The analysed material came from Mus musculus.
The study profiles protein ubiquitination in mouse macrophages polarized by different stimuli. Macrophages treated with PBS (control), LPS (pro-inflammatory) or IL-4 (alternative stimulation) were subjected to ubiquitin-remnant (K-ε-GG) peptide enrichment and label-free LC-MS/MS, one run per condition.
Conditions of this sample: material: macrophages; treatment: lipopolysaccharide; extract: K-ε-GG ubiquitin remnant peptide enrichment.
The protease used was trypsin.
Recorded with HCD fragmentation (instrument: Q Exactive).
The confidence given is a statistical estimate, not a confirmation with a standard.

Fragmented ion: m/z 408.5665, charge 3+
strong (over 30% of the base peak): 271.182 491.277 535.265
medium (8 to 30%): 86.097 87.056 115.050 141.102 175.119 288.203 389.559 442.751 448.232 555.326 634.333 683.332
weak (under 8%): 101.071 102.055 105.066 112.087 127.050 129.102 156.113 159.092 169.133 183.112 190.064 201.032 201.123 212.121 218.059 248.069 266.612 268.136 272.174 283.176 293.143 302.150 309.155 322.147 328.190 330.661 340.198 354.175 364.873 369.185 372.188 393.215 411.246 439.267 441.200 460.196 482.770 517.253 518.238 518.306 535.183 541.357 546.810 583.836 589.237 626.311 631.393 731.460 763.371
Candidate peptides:
1. K(gg)PVEDLRPR - very strong, 99%
Modified residues: a diglycine remnant of ubiquitin on K1; Chemical formula: C52H90N18O16; Theoretical neutral mass: 1222.6782 Da; Share of listed intensity explained: 49%; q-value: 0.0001; Stretches of unproven order: E4-D5, L6-R7
Annotation:
L/I immonium	86.097
E immonium	102.055
R-NH3 immonium	112.087
y1	175.119
y4^2+	271.182
y2	272.174
b2	340.198
y6^2+	393.215
y3-NH3	411.246
b3	439.267
internal PVED	441.200
y7^2+	442.751
y8^2+	491.277
y4	541.357
b5	683.332